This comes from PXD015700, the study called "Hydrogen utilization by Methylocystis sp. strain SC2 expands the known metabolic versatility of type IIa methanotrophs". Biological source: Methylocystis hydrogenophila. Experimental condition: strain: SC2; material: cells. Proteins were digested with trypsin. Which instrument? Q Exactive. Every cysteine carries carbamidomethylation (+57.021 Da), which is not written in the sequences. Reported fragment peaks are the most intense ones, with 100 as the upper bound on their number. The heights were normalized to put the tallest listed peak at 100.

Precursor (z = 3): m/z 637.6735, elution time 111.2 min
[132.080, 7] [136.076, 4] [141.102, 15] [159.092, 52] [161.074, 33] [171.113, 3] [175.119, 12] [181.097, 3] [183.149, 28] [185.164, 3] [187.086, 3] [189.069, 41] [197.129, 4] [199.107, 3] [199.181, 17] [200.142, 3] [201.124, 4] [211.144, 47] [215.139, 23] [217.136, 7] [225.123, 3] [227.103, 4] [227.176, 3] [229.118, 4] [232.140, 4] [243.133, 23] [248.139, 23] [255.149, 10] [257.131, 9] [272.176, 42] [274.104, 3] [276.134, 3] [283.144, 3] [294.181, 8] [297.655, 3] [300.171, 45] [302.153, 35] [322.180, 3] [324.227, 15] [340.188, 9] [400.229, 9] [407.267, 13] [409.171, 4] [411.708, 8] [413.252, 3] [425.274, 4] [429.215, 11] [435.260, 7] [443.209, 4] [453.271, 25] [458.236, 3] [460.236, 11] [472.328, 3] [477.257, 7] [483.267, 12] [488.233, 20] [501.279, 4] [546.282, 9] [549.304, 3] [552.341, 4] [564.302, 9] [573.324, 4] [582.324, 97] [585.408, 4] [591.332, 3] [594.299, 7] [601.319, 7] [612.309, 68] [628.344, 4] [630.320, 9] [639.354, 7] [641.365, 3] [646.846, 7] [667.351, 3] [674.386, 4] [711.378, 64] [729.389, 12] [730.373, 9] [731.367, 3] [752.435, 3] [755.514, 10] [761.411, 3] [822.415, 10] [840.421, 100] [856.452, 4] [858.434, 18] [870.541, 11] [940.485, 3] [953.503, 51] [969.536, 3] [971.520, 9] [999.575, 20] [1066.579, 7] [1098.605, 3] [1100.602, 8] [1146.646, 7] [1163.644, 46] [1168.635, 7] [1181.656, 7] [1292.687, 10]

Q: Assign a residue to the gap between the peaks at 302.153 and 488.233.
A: Measured gap 186.080 versus residue mass 186.079: a match to tryptophan (W).

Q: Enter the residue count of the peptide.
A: Residues: 17.

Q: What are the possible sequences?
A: GMLWLEPLIEVETPAGR
How sure: 99%
Alternatives: none

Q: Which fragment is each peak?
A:
ion	m/z
imm(W)	159.09
a2	161.07
internal-TP-CO	171.11
y1	175.12
internal-TP-H2O	181.10
internal-PL-CO	183.15
b2	189.07
internal-TP	199.11
internal-LI-CO	199.18
internal-EV-CO	201.12
internal-PL	211.14
internal-LE-CO	215.14
internal-LE-H2O	225.12
internal-EP	227.10
internal-LI	227.18
internal-EV	229.12
y2	232.14
internal-LE	243.13
internal-LW-CO	272.18
internal-LW	300.17
b3	302.15
internal-PLI	324.23
internal-LEP	340.19
y4	400.23
internal-WLE	429.22
internal-LEPL	453.27
a4	460.24
y9-H2O++	477.26
y5-H2O	483.27
b4	488.23
y5	501.28
internal-PLIEV	552.34
a5	573.32
y11-H2O++	582.32
y11++	591.33
b5	601.32
y6-H2O	612.31
y6	630.32
y12-H2O++	646.85
y7-H2O	711.38
y7	729.39
y8-H2O	840.42
y8	858.43
y9-H2O	953.50
y9	971.52
y10-H2O	1066.58
y11-H2O	1163.64
y11	1181.66
y12-H2O	1292.69

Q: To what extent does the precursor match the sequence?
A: Compared with the calculated m/z (637.6730), the error amounts to +0.8 ppm.